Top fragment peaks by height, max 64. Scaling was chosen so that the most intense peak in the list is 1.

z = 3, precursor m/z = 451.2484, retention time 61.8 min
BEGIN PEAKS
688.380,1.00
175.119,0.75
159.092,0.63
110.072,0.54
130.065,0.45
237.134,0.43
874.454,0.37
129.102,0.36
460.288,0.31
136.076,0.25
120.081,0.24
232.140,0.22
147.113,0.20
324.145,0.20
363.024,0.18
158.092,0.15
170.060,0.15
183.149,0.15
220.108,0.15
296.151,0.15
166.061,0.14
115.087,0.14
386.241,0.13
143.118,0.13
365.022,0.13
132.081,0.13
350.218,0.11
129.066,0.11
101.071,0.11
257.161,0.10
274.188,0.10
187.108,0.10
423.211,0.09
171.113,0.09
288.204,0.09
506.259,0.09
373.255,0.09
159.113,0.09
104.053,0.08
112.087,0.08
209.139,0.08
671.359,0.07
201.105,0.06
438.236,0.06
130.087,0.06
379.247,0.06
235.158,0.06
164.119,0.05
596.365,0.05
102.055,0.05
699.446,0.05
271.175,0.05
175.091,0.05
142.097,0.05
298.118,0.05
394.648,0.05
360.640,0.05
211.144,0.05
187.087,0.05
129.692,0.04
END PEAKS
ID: AGIVHWPMSVVR [0.99]
Mods: none | Calculated monoisotopic mass: 1350.7231 Da | Precursor error: +0.2 ppm | Backbone bonds with an ion: 8 of 11 | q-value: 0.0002 | Precursor neutral mass: 1350.723 Da | Residues whose order the peaks leave open: A1-G2, I3-V4, P7-M8
Annotated peaks: 688.380: y6, 175.119: y1, 159.092: imm W, 110.072: imm H, 237.134: internal VH, 874.454: y7, 460.288: y4, 324.145: internal HW, 158.092: y1-17, 296.151: internal HW-28, 143.118: internal GI-28, 350.218: internal IVH, 129.066: b2, 101.071: a2, 257.161: y2-17, 274.188: y2, 187.108: internal SV, 423.211: internal VHW, 171.113: internal GI, 506.259: y8^2, 373.255: y3, 159.113: internal SV-28, 104.053: imm M, 112.087: imm R-17, 209.139: internal VH-28, 671.359: y6-17

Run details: Organism(s): Priestia megaterium NBRC 15308 = ATCC 14581. Experimental condition: strain: NBRC 15308 (ATCC 14581). Protease: trypsin. Mass spectrometer: Q Exactive.